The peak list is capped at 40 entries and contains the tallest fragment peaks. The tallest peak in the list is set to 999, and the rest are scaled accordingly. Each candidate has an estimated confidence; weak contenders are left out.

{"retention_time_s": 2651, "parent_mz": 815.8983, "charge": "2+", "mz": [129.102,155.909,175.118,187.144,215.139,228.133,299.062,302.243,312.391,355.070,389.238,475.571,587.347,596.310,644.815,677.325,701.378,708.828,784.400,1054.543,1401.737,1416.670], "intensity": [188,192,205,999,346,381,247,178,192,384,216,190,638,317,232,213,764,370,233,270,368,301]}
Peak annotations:
y1-18	129.10
a2	187.14
b2	215.14
y3	389.24
y10(2+)	644.82
y12(2+)	708.83
y12	1416.67
What it could be:
1) TIAGTFTM(ox)HHELEK (confidence 0.60)
2) another sequence or form (confidence 0.40)
Precursor neutral mass: 1629.782 Da

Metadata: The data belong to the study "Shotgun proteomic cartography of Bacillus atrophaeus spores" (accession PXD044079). The sample originates from Bacillus atrophaeus ATCC 9372. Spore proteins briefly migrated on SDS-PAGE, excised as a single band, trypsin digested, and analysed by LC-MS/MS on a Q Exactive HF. Conditions of this sample: strain: ATCC 9372; material: spores; extract: SDS-PAGE single band, trypsin digest. The proteins had been digested by trypsin. These spectra were measured on Q Exactive HF.